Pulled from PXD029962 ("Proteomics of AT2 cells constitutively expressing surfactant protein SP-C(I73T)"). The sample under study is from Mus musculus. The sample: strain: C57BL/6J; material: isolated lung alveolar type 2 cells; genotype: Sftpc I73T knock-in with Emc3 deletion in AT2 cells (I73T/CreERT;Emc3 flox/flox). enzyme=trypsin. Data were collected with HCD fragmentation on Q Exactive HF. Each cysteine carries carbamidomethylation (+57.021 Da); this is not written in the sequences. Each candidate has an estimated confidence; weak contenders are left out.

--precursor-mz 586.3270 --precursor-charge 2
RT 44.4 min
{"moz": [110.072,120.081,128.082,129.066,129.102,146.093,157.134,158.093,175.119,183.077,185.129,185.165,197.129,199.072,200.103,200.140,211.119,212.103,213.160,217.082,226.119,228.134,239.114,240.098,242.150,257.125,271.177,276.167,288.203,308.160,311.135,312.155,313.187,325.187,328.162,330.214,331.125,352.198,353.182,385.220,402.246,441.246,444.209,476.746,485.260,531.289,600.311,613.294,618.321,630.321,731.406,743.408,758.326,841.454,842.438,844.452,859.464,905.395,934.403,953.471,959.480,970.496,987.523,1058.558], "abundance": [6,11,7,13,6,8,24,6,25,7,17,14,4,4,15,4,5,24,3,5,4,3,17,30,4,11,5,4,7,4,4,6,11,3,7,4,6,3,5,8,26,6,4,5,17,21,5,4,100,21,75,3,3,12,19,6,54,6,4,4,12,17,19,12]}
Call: LAQQLSENLR (prob. 99%)
Mods: none; Calculated mass: 1170.6357 Da; Error: +3.2 ppm; Matched intensity: 68%; Backbone bonds with an ion: 9 of 9; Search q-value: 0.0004; Protein's organism: Mus musculus; Neutral mass: 1170.639 Da
Fragment annotation:
ion	m/z
a(2)	157.134
y(1)-NH3	158.093
y(1)	175.119
b(2)	185.129
internal SE-H2O	199.072
internal AQ	200.103
internal NL-CO	200.140
internal SE	217.082
internal NL	228.134
internal QL	242.150
internal QQ	257.125
y(2)-NH3	271.177
y(2)	288.203
b(3)	313.187
internal AQQ	328.162
internal SEN	331.125
y(3)-NH3	385.220
y(3)	402.246
b(4)	441.246
internal LSEN	444.209
y(8)-H2O²⁺	485.260
y(4)	531.289
y(5)-H2O	600.311
y(5)	618.321
y(6)	731.406
y(7)-H2O	841.454
y(7)-NH3	842.438
y(7)	859.464
y(8)-NH3	970.496
y(8)	987.523
y(9)	1058.558